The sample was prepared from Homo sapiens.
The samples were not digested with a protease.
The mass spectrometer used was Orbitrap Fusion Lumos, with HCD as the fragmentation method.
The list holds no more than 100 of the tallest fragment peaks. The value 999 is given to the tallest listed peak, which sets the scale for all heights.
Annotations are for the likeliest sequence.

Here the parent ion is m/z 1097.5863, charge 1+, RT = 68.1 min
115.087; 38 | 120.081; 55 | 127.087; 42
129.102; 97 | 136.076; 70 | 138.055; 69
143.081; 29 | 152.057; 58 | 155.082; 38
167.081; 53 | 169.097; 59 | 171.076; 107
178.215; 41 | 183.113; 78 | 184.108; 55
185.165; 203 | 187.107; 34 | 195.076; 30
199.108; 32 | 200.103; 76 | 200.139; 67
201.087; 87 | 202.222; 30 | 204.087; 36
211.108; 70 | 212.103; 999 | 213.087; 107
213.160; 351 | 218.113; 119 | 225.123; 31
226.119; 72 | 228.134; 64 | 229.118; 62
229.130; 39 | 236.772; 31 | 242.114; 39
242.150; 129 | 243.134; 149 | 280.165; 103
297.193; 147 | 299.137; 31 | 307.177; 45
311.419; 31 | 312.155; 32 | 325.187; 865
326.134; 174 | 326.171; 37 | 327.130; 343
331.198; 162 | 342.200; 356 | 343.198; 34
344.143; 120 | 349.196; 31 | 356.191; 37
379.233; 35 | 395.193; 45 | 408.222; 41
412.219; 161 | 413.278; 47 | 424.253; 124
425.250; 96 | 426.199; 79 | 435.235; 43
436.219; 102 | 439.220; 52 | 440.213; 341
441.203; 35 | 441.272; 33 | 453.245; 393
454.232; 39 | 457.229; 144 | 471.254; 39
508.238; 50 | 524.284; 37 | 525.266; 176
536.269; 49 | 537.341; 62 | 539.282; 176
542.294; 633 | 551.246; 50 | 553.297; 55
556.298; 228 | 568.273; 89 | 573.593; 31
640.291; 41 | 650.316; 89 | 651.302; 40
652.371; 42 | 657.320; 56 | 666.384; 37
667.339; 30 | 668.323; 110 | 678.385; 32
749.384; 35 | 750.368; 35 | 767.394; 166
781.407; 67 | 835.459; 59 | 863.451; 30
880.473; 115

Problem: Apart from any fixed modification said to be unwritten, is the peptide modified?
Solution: None to report.

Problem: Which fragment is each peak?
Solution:
mz,ion
325.187,int(PNI)
542.294,y5
453.245,int(PNIQ)
342.200,b3
213.160,b2
327.130,int(DPN)
440.213,int(DPNI)
556.298,b5
185.165,a2
525.266,y5-NH3
326.134,int(EVD-H2O)
767.394,b7
331.198,y3
457.229,int(LEVD)
344.143,int(EVD)
218.113,y2
880.473,b8
426.199,int(VDPN)
200.103,y2-H2O
657.320,y6
413.278,a4
640.291,y6-NH3
356.191,int(NIQ)
749.384,b7-H2O
750.368,b7-NH3
441.272,b4
312.155,int(VDP)
863.451,b8-NH3

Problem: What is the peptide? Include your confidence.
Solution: VLEVDPNIQA
Certainty: secure, 99%

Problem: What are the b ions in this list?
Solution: b2, b3, b4, b5, b7 and b8.

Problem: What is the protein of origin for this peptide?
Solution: Keratin, type II cytoskeletal 8 (KRT8, P05787), residues 77 to 86.